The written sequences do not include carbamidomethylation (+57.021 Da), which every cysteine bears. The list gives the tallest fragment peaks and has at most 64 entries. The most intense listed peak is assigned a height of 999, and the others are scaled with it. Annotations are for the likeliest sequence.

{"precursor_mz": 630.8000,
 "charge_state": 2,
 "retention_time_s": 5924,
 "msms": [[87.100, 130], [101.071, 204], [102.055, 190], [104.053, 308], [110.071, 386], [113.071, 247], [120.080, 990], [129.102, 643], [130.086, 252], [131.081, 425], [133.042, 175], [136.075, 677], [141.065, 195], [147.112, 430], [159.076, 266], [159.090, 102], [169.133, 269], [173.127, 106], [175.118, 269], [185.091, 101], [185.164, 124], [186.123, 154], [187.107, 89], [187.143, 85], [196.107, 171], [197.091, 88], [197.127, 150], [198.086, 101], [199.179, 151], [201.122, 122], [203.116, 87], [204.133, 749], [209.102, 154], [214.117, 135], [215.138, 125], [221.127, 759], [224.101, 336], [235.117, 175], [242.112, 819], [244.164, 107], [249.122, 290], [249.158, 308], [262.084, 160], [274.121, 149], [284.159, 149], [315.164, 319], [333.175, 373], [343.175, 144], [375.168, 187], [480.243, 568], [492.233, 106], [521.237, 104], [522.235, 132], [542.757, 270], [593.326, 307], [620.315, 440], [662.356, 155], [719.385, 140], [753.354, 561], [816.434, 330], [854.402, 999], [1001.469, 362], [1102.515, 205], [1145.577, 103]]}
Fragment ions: 147.112: y1 +K, 204.133: y2 +G, 333.175: y3 +E, 480.243: y4 +F, 593.326: y5 +L, 753.354: y6 +C, 854.402: y7 +T, 1001.469: y8 +F, 1102.515: y9 +T, 159.076: b2 +GT, 129.102: y1-H2O, 130.086: y1-NH3, 186.123: y2-H2O, 187.107: y2-NH3, 315.164: y3-H2O, 492.233: y8-H2O++, 542.757: y9-H2O++, 141.065: b2-H2O, 242.112: b3-H2O, 131.081: a2, 221.127: int. TF-CO, 249.122: int. TF, 262.084: int. TC, 274.121: int. CL, 375.168: int. TCL, 522.235: int. FTCL, 102.055: imm E, 120.080: imm F, 133.042: imm C(cam)
Proposed peptides:
1. GTTFTCLFEGK - high, 99%
PTMs: only the fixed ones; Formula: C56H85N13O18S; Monoisotopic mass: 1259.5856 Da; Matched intensity: 62%; Taxon: Sparus aurata; Measured neutral mass: 1259.585 Da; Stretches of unproven order: G1-T2
Likely co-fragmented peptide: YICPHAPTMPVSLNMR, 3+, precursor 629.64. Ions: 175.118: y1, 620.315: y5, 719.385: y6, 816.434: y7, 1145.577: y10

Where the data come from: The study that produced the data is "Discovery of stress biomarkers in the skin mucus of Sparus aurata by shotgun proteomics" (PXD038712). In terms of species, the sample is from Sparus aurata. Recorded for this sample: material: skin mucus; treatment: repeated net-handling. Digestion: trypsin. Acquisition was done on Q Exactive.